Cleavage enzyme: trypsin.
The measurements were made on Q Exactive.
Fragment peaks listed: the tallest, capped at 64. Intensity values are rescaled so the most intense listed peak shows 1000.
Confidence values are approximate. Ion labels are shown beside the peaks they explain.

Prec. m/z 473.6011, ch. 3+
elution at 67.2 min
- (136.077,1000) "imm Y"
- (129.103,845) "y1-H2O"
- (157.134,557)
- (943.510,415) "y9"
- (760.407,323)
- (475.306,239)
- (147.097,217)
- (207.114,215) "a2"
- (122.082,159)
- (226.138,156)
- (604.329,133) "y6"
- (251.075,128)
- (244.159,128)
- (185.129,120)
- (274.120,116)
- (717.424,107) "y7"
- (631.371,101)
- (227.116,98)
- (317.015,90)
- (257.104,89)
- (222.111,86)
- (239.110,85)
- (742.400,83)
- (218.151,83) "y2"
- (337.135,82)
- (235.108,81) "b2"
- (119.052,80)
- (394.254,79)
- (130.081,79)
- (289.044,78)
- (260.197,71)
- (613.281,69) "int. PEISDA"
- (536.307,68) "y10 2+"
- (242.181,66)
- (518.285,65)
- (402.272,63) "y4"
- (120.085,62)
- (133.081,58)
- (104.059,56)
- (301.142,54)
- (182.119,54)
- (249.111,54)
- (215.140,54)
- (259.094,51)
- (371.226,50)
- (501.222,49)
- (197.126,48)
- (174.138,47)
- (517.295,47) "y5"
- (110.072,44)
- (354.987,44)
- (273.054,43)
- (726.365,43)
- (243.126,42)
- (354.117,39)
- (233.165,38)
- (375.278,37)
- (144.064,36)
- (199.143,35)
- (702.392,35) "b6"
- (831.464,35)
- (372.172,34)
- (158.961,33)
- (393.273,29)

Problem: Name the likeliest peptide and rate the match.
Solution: YALKPEISDAIAK
Certainty: 0.99
Runners-up: none close

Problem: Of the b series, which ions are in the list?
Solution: b2 and b6.

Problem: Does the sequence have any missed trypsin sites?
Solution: Zero.

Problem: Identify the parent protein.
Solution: fumarate hydratase (GSPATT00011064001, A0CXB5), residues 79 to 91.